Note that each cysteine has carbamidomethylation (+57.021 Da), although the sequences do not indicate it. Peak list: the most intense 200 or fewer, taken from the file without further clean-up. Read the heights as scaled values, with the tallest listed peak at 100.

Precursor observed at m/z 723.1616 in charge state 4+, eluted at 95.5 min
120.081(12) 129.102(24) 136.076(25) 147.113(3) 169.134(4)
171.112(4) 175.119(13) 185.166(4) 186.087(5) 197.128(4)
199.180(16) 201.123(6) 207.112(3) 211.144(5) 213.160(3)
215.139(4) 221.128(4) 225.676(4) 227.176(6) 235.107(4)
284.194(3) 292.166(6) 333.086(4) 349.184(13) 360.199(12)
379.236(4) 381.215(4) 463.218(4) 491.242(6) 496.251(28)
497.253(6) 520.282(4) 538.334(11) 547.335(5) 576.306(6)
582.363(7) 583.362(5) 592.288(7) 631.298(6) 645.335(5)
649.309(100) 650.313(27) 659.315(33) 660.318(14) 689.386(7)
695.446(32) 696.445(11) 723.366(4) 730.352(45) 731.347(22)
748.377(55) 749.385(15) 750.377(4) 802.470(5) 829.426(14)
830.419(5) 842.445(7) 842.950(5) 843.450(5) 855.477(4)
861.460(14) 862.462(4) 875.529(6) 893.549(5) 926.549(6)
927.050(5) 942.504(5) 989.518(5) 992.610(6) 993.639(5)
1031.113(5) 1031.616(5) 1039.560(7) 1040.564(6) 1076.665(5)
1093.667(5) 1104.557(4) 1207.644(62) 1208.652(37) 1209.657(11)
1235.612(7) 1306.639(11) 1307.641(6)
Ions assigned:
- y1 +R, 175.119
- y3 +SS, 349.184
- y4 +F, 496.251
- y5 +Y, 659.315
- y6 +A, 730.352
- y7 +V, 829.426
- y8 +L, 942.504
- y9 +P, 1039.560
- y9^2, 520.282
- y11 +PA, 1207.644
- y15^2, 842.445
- b6, 582.363
- b7 +L, 695.446
- b9 +PT, 893.549
- b10 +V, 992.610
- b11 +T, 1093.667
- b11^2, 547.335
- b20^2, 1031.113
- b4-NH3, 379.236
- b9-H2O, 875.529
- b11-H2O^2, 538.334
- int PV-CO, 169.134
- int VA, 171.112
- int VL-CO, 185.166
- int AN, 186.087
- int PV, 197.128
- int TV, 201.123
- int AY-CO, 207.112
- int LP, 211.144
- int VL, 213.160
- int TI, 215.139
- int AY, 235.107
- int YK, 292.166
- immonium F, 120.081
- immonium Y, 136.076
- y4 M+1, 497.253
- b6 M+1, 583.362
- y5 M+1, 660.318
- b7 M+1, 696.445
- y15^2 M+1, 842.950
- y15^2 M+2, 843.450
- b20^2 M+1, 1031.616
- y9 M+1, 1040.564
- y11 M+1, 1208.652
- y11 M+2, 1209.657
Best hit: KPVASVLPTVTIANYKPAPLVAYFSSR
Confidence: 0.99
Alternatives: none
Formula: C136H217N33O36 | Error: +0.3 ppm | Intensity explained: 54% | Bond coverage: 15 of 26 | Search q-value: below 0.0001 | Protein: Uncharacterized protein (LOC101244074, A0A3Q7H3L3) | Residues: 477-503 | Taxon: Solanum lycopersicum | Order taken from the database: K1-V6, P8-T9, A13-K16, P17-A18
Likely co-fragmented peptide: LLGYELLTCDGALVGTMGQR (3+, m/z 723.03): b2 227.176, y3 360.199, y4 491.242, b5 576.306, y5 592.288, y6 649.309, b6 689.386, y7 748.377, b7 802.470, y8 861.460, y10 989.518, b12 1306.639

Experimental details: The sample under study is from Solanum lycopersicum. Proteomes of tomato Micro-Tom wild type and gh3 mutant stamens are compared. Stamens from 10 mm buds were sampled under normal conditions and after 5 days of heat stress. The design tests genotype and heat effects. Sample conditions: strain: Micro-Tom; material: stamens from 10 mm floral buds. Digest: trypsin. The mass spectrometer used for acquisition was Q Exactive.